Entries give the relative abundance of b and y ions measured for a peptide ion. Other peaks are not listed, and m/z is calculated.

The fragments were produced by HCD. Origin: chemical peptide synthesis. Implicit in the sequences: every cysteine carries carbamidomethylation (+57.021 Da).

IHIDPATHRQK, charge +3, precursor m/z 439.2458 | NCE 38
419.238 [100%] "y7++"
251.150 [94%] "b2"
669.379 [52%] "y5"
837.469 [48%] "y7"
568.331 [47%] "y4"
147.113 [33%] "y1"
740.416 [31%] "y6"
431.272 [22%] "y3"
479.261 [22%] "b4"
370.712 [17%] "y6++"
335.193 [16%] "y5++"
476.752 [16%] "y8++"
284.669 [14%] "y4++"
364.234 [9%] "b3"
533.294 [8%] "y9++"
952.496 [8%] "y8"
240.134 [6%] "b4++"
275.171 [5%] "y2"
576.314 [4%] "b5"

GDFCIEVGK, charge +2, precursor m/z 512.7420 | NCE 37
204.134 [100%] "y2"
303.203 [87%] "y3"
545.329 [54%] "y5"
432.245 [45%] "y4"
705.360 [41%] "y6"
147.113 [20%] "y1"
173.056 [20%] "b2"
320.124 [8%] "b3"
852.428 [7%] "y7"
353.184 [5%] "y6++"
426.718 [3%] "y7++"
480.155 [2%] "b4"

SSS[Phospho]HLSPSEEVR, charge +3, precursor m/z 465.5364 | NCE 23
532.273 [100%] "y4"
610.769 [68%] "y10++"
403.230 [60%] "y3"
654.285 [52%] "y11++"
358.682 [40%] "y6++"
619.305 [35%] "y5"
274.187 [34%] "y2"
175.071 [27%] "b2"
175.119 [16%] "y1"
716.357 [14%] "y6"
432.168 [10%] "b8++"
679.245 [8%] "b6"
266.640 [6%] "y4++"
340.126 [6%] "b6++"

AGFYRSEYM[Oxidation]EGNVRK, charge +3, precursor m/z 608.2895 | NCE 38
573.347 [100%] "y5"
811.373 [85%] "b7"
702.389 [81%] "y6"
974.437 [34%] "b8"
516.325 [22%] "y4"
129.066 [19%] "b2"
876.412 [18%] "y14++"
402.282 [16%] "y3"
774.367 [14%] "y12++"
147.113 [12%] "y1"
303.214 [12%] "y2"
849.425 [12%] "y7"
595.299 [11%] "b5"
287.177 [10%] "y5++"
276.134 [8%] "b3"
682.331 [8%] "b6"
425.216 [7%] "y7++"
847.901 [7%] "y13++"
692.836 [6%] "y11++"
351.698 [3%] "y6++"
406.190 [3%] "b7++"
506.748 [3%] "y8++"
258.666 [2%] "y4++"
487.722 [2%] "b8++"
1012.488 [2%] "y8"
1121.472 [2%] "b9"

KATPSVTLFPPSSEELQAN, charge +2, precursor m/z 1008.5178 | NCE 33
945.540 [100%] "b9"
1071.495 [76%] "y10"
798.472 [26%] "b8"
584.340 [18%] "b6"
133.061 [17%] "y1"
301.187 [17%] "b3"
332.156 [12%] "y3"
685.388 [9%] "b7"
204.098 [7%] "y2"
200.139 [6%] "b2"
974.443 [5%] "y9"
1042.593 [5%] "b10"
445.241 [4%] "y4"
485.272 [3%] "b5"
1226.678 [3%] "b12"
398.240 [2%] "b4"
473.274 [2%] "b9++"
521.800 [2%] "b10++"
721.880 [2%] "b14++"
786.401 [2%] "b15++"
1218.564 [2%] "y11"
613.843 [1%] "b12++"
942.491 [1%] "b18++"

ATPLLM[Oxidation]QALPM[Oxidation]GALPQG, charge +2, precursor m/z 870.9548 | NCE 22
301.151 [100%] "y3"
786.381 [48%] "y8"
955.528 [42%] "b9"
1440.759 [30%] "b14"
414.235 [9%] "y4"
842.444 [8%] "b8"
899.466 [6%] "y9"
1327.675 [6%] "b13"
204.098 [2%] "y2"
383.229 [2%] "b4"
496.313 [2%] "b5"
643.348 [2%] "b6"
771.407 [2%] "b7"
1098.561 [2%] "y11"
1245.597 [1%] "y12"